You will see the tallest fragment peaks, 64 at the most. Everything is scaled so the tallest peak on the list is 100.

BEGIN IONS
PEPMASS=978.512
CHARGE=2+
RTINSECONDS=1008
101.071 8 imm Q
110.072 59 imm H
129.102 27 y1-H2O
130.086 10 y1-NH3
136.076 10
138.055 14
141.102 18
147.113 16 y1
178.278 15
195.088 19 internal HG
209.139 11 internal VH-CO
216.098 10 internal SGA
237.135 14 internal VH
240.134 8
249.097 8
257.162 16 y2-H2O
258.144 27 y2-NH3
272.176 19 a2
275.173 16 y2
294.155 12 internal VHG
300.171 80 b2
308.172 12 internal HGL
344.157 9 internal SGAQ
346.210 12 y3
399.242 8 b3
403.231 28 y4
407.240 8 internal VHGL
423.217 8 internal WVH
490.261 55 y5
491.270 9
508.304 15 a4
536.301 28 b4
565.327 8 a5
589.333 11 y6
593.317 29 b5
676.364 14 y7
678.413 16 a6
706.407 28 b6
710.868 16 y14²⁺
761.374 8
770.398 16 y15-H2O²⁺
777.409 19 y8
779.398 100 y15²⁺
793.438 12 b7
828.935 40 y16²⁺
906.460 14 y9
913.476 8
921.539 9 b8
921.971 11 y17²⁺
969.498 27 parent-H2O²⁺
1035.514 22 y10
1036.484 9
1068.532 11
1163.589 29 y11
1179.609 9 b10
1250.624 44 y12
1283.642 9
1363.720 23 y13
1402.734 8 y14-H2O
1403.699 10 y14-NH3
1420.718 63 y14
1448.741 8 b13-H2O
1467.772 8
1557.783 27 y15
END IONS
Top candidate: LWVHGLSKEQ(+0.98)TSVSGAQK (99%)
Modified residues: deamidation on Q10; Explained intensity: 90%; Bond coverage: 17 of 17; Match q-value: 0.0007; Source protein: Semenogelin-1 (SEMG1, P04279); Species: Homo sapiens; Observed mass: 1955.009 Da; Order taken from the database: none

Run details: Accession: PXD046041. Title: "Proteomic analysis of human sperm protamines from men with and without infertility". Sample: Homo sapiens. Sample conditions: material: sperm; extract: acid-extracted protamines, gel bands of protamine 1 and 2. The proteins were cleaved with trypsin. Spectrometer: Orbitrap Fusion Lumos.